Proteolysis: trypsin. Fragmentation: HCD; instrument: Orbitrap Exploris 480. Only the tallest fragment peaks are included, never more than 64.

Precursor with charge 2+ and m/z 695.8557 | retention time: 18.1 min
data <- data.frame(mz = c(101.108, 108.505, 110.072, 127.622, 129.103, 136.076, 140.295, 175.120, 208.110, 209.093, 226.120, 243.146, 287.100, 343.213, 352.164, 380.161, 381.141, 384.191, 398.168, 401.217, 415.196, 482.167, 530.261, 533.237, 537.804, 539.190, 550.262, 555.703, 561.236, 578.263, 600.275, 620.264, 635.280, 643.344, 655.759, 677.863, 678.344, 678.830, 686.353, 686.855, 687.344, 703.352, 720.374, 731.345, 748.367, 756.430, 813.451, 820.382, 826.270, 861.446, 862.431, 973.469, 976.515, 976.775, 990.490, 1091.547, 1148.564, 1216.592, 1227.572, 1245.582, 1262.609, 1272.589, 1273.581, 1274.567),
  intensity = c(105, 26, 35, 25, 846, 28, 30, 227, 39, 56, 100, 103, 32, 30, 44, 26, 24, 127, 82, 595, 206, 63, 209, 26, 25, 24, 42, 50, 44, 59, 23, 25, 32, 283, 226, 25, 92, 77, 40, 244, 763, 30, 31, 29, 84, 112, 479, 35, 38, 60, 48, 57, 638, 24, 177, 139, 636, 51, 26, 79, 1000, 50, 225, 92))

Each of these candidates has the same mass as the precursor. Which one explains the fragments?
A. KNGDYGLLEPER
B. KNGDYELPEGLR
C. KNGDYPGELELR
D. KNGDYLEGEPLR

Option A: KNGDYGLLEPER.

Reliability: confident
Ions assigned: 101.108 is a1, 136.076 is immonium Y, 175.120 is y1, 226.120 is b2-NH3, 243.146 is b2, 287.100 is NGD internal, 384.191 is y3-NH3, 398.168 is b4-NH3, 401.217 is y3, 415.196 is b4, 530.261 is y4, 550.262 is a5, 561.236 is b5-NH3, 578.263 is b5, 635.280 is b6, 643.344 is y5, 686.855 is precursor-H2O^2, 687.344 is precursor-NH3^2, 720.374 is a7, 731.345 is b7-NH3, 748.367 is b7, 756.430 is y6, 813.451 is y7, 861.446 is b8, 973.469 is b9-NH3, 976.515 is y8, 990.490 is b9, 1091.547 is y9, 1148.564 is y10, 1216.592 is b11, 1245.582 is y11-NH3, 1262.609 is y11